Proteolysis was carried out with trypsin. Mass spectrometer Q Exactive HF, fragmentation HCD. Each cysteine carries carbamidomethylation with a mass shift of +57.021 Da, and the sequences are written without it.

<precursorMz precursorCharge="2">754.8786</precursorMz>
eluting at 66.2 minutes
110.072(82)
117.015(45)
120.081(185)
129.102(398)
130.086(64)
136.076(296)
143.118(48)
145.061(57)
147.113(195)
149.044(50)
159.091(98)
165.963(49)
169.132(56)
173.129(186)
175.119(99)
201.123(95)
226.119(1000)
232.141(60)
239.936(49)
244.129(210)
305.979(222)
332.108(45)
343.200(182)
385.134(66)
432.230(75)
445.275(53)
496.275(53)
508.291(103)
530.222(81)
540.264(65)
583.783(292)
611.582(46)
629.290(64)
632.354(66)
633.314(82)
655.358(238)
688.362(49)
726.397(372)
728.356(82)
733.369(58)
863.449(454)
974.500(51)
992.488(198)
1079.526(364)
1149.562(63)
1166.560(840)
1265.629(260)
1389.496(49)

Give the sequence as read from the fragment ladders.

The precursor ion (m/z 754.8786, charge 2+) has a neutral mass of 1507.743 Da.

y series from the C-terminal end, starting value H2O + H+ (19.018):
y1 175.119: +156.101 = R
y2 232.141: +57.022 = G
y4 508.291: +276.150 = a gap, perhaps L/I + Y
y5 655.358: +147.067 = F
y6 726.397: +71.039 = A
y7 863.449: +137.052 = H
y8 992.488: +129.039 = E
y9 1079.526: +87.038 = S
y10 1166.560: +87.034 = S
y11 1265.629: +99.069 = V
MH+ minus the last y ion: 243.12 = a gap, perhaps D + K, or R + S

The b-ion series, read from the N-terminus, with a start of 1.007 (one proton):
b(n) 145.061: +144.054 = a gap, perhaps G + S
b(n) 244.129: +99.068 = V
b(n) 343.200: +99.071 = V

These steps get as far as {144.054}VVSSEHAF{276.150}GR, leaving the gaps open.

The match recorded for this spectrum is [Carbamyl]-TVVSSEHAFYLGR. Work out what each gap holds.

144.054: [Carbamyl]-T, 144.053 by calculation
276.150: YL, 276.147 by calculation
Calculated mass 1507.742 Da; observed 1507.743 Da.

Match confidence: 90%
Peak annotations: 110.07 (H immonium) | 120.08 (F immonium) | 136.08 (Y immonium) | 145.06 (b1) | 175.12 (y1) | 226.12 (b2-H2O) | 232.14 (y2) | 244.13 (b2) | 343.20 (b3) | 432.23 (y7(2+)) | 508.29 (y4) | 540.26 (y9(2+)) | 583.78 (y10(2+)) | 633.31 (y11(2+)) | 655.36 (y5) | 726.40 (y6) | 863.45 (y7) | 992.49 (y8) | 1079.53 (y9) | 1166.56 (y10) | 1265.63 (y11)